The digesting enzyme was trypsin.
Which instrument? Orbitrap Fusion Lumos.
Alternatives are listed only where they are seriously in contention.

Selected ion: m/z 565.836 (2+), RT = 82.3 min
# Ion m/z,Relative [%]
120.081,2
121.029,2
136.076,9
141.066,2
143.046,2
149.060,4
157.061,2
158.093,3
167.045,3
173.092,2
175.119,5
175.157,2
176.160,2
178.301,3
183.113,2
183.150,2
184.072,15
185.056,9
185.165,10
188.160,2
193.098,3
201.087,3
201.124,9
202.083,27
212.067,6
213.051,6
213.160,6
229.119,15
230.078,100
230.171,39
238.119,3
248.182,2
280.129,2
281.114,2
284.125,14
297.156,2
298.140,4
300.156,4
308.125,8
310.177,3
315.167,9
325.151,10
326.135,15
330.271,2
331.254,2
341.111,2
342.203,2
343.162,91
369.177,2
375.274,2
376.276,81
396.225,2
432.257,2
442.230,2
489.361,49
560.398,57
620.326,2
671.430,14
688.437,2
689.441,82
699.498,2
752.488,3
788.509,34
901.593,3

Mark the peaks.
y1 +K(tmt) (376.28) | y2 +L (489.36) | y3 +A (560.40) | y4 +E (689.44) | y5 +V (788.51) | y6 +L (901.59) | b2 +ND (230.08) | b3 +L (343.16) | b4 +V (442.23) | y4-H2O (671.43) | b2-H2O (212.07) | b2-NH3 (213.05) | b3-H2O (325.15) | b3-NH3 (326.14) | a2 (202.08) | a3 (315.17) | int(EA-CO) (173.09) | int(LV-CO) (185.17) | int(EA) (201.09) | int(DL-CO) (201.12) | int(LV) (213.16) | int(DL) (229.12) | int(VEA) (300.16) | int(LVE) (342.20) | intact tag (230.17)

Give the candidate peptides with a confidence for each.
NDLVEALK(tmt)
Probability correct: 0.99

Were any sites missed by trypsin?
No, none.

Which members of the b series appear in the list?
b2, b3 and b4.

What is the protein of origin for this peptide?
Isoform 2 of F-actin-capping protein subunit beta (Capzb, P47757-2), residues 260 to 267 (other genes whose proteins hold it: 2).